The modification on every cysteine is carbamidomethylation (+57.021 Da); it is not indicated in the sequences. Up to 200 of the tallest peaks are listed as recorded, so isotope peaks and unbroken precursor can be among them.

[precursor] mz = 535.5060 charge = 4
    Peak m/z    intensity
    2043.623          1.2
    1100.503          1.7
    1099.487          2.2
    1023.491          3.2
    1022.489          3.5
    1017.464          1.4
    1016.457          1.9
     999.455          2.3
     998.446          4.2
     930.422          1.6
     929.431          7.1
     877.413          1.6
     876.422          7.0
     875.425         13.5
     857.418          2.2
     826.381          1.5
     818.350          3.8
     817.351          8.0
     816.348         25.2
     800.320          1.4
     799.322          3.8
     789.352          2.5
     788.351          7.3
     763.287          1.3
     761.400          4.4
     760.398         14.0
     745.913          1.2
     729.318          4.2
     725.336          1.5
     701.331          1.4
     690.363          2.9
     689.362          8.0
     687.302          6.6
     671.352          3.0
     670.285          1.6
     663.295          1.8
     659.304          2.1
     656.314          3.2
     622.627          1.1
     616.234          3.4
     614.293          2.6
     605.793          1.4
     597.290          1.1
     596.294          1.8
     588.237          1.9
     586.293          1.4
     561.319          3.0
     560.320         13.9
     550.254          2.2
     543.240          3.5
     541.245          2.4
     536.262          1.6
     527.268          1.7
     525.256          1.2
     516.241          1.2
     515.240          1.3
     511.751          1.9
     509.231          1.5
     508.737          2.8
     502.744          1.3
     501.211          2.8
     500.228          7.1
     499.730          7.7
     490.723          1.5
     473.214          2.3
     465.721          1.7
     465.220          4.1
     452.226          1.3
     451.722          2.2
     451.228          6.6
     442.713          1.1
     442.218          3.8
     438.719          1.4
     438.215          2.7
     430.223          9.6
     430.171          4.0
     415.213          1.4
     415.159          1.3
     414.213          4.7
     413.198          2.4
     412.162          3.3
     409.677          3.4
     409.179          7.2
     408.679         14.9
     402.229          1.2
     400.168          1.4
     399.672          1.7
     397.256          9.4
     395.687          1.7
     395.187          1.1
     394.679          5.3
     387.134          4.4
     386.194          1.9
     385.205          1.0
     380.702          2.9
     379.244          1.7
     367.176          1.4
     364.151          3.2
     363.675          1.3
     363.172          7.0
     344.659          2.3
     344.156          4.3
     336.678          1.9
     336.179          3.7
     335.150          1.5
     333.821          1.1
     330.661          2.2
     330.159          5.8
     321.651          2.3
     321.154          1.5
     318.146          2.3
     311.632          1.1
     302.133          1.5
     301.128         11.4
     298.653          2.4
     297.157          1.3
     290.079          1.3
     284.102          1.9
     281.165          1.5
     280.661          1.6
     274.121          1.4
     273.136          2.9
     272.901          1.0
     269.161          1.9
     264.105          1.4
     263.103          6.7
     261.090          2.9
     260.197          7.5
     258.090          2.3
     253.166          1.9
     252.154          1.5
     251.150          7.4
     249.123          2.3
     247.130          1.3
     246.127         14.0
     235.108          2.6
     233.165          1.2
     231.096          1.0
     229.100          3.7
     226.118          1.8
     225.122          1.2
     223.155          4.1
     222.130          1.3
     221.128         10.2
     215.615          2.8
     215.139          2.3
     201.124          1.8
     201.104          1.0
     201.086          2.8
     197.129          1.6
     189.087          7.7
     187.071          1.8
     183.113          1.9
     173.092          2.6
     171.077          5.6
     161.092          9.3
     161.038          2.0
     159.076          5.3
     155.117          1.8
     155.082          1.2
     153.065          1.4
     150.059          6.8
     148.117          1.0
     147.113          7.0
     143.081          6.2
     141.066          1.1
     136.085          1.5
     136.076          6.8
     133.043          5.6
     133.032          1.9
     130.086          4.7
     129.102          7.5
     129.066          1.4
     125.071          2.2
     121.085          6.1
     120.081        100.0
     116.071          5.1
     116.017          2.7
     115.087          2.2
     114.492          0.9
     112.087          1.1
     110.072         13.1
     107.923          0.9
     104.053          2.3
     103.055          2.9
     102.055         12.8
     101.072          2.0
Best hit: CLRPCEISTFDAEYHLK 99%
Theoretical neutral mass: 2137.9925 Da | Matched intensity: 76% | Cleavages seen: 14 of 16 | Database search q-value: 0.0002 | Residues whose order the peaks leave open: C1-L2, P4-C5
Fragment annotation: 102.055: immonium E, 110.072: immonium H, 112.087: immonium R-NH3, 120.081: immonium F, 121.085: immonium F M+1, 129.102: y1-H2O, 130.086: y1-NH3, 133.043: a1, 136.076: immonium Y, 147.113: y1, 148.117: y1 M+1, 159.076: internal DA-CO, 161.092: internal ST-CO, 171.077: internal ST-H2O, 173.092: internal AE-CO, 183.113: internal IS-H2O, 187.071: internal DA, 189.087: internal ST, 201.086: internal AE, 201.124: internal IS, 215.615: b3++, 221.128: internal TF-CO, 222.130: internal TF-CO M+1, 223.155: internal HL-CO, 235.108: internal FD-CO, 246.127: a2, 247.130: a2 M+1, 249.123: internal TF, 251.150: internal HL, 252.154: internal HL M+1, 258.090: internal PC, 260.197: y2, 263.103: internal FD, 264.105: internal FD M+1, 273.136: internal YH-CO, 274.121: b2, 280.661: y4++, 290.079: internal CE, 301.128: internal YH, 302.133: internal YH M+1, 335.150: b5-H2O++, 336.179: y5-H2O++, 336.678: y5-H2O++ M+1, 344.156: b5++, 344.659: b5++ M+1, 364.151: internal TFD, 379.244: y3-H2O, 380.702: y6++, 387.134: internal PCE, 397.256: y3, 399.672: b6-H2O++, 400.168: b6-NH3++, 402.229: a3, 408.679: b6++, 409.179: b6++ M+1, 409.677: b6++ M+2, 412.162: internal EYH-H2O, 413.198: b3-NH3, 414.213: internal YHL, 415.213: internal YHL M+1, 430.171: internal EYH, 430.223: b3, 438.215: y7++, 438.719: y7++ M+1, 465.220: b7++, 465.721: b7++ M+1, 499.730: b8-H2O++, 500.228: b8-H2O++ M+1, 501.211: internal AEYH, 502.744: y8-H2O++, 508.737: b8++, 511.751: y8++, 550.254: b9-H2O++, 560.320: y4, 561.319: y4 M+1, 605.793: y10++, 622.627: y15+++, 670.285: b5-NH3, 671.352: y5-H2O, 687.302: b5, 689.362: y5, 690.363: y5 M+1, 760.398: y6, 761.400: y6 M+1, 788.351: a6, 789.352: a6 M+1, 799.322: b6-NH3, 800.320: b6-NH3 M+1, 816.348: b6, 817.351: b6 M+1, 818.350: b6 M+2, 857.418: y7-H2O, 875.425: y7, 876.422: y7 M+1, 929.431: b7, 998.446: b8-H2O, 999.455: b8-H2O M+1, 1016.457: b8, 1017.464: b8 M+1, 1022.489: y8, 1023.491: y8 M+1

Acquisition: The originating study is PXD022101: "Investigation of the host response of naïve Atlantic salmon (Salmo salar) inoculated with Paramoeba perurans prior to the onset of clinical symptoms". Biological source: Salmo salar. Recorded for this sample: material: blood serum. Cleavage enzyme: trypsin. Tandem mass spectra were obtained on Q Exactive by means of HCD fragmentation.